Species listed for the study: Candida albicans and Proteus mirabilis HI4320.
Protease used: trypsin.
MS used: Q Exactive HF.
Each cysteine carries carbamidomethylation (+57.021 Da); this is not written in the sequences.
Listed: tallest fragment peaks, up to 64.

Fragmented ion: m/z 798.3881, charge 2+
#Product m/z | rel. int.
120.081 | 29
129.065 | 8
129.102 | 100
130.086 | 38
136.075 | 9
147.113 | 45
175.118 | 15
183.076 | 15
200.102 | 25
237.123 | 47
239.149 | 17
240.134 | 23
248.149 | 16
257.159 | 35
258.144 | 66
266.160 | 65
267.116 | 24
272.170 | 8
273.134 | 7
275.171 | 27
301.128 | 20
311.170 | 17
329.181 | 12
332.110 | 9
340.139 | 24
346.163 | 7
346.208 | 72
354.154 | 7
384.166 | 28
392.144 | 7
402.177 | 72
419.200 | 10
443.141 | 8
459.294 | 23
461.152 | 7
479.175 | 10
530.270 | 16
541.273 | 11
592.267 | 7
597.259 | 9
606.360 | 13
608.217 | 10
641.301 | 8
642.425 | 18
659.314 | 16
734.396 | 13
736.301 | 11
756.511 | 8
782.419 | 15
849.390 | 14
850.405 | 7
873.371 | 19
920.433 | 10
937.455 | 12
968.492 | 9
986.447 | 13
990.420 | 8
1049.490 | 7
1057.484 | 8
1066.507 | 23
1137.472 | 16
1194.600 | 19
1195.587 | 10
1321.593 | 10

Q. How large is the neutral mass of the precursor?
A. A neutral mass of 1594.762 Da follows from (m/z − 1.00728) × 2.

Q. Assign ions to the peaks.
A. {"120.081": "imm(F)", "129.102": "y1-H2O+", "130.086": "y1-NH3+", "136.075": "imm(Y)", "147.113": "y1+", "200.102": "int. AQ", "237.123": "a2+", "257.159": "y2-H2O+", "258.144": "y2-NH3+", "266.160": "int. HK", "273.134": "int. YH-CO", "275.171": "y2+", "301.128": "int. YH", "329.181": "y3-NH3+", "332.110": "int. ESD", "346.208": "y3+", "384.166": "b3-H2O+", "392.144": "int. DEF", "402.177": "b3+", "459.294": "y4+", "461.152": "int. ESDE", "479.175": "int. SDEF", "530.270": "b4+", "606.360": "y5+", "641.301": "b5-H2O+", "659.314": "b5+", "920.433": "y8-NH3+", "937.455": "y8+", "990.420": "b8+", "1049.490": "y9-NH3+", "1066.507": "y9+", "1137.472": "b9+", "1194.600": "y10+", "1321.593": "b11+"}

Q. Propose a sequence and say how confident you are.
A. TYHKESDEFIAQK
How sure: 0.99
Lower-ranked matches: none